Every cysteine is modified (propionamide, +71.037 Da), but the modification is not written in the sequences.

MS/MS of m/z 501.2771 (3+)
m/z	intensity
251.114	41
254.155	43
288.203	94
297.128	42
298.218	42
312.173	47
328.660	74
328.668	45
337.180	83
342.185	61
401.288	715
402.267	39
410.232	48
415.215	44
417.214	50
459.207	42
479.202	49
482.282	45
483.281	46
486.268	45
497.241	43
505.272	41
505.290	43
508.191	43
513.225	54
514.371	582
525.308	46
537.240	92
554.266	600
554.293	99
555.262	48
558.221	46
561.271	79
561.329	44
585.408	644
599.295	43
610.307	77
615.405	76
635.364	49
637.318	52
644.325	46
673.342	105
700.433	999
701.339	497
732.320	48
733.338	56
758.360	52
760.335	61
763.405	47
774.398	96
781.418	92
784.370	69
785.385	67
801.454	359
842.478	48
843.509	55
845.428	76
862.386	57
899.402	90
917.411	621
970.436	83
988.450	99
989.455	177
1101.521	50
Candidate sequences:
  GQRPDFTDAIILR (confidence 99%)
Modified residues: none | Precursor error: +3.1 ppm | Bonds covered: 8 of 12 | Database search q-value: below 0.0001 | Residues whose order the peaks leave open: G1-R3, P4-D5, L12-R13
Labelled peaks:
251.114	41	none
254.155	43	none
288.203	94	y2
297.128	42	none
298.218	42	none
312.173	47	none
328.660	74	none
328.668	45	none
337.180	83	none
342.185	61	b3
401.288	715	y3
402.267	39	none
410.232	48	none
415.215	44	none
417.214	50	none
459.207	42	b8^2
479.202	49	none
482.282	45	none
483.281	46	none
486.268	45	none
497.241	43	none
505.272	41	none
505.290	43	none
508.191	43	none
513.225	54	none
514.371	582	y4
525.308	46	none
537.240	92	b5-NH3
554.266	600	b5
554.293	99	none
555.262	48	none
558.221	46	none
561.271	79	none
561.329	44	none
585.408	644	y5
599.295	43	b11-NH3^2
610.307	77	none
615.405	76	none
635.364	49	none
637.318	52	none
644.325	46	none
673.342	105	a6
700.433	999	y6
701.339	497	b6
732.320	48	none
733.338	56	none
758.360	52	none
760.335	61	none
763.405	47	none
774.398	96	none
781.418	92	none
784.370	69	b7-H2O
785.385	67	none
801.454	359	none
842.478	48	none
843.509	55	none
845.428	76	none
862.386	57	none
899.402	90	b8-H2O
917.411	621	b8
970.436	83	b9-H2O
988.450	99	b9
989.455	177	none
1101.521	50	b10

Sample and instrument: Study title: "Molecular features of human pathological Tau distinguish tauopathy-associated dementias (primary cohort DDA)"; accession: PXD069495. Sampled organism(s): Homo sapiens. Experimental condition: material: cerebral cortex; clinical group: Alzheimer disease; extract: sarkosyl-insoluble fraction. Digestion was done with trypsin. Instrument used: timsTOF Pro.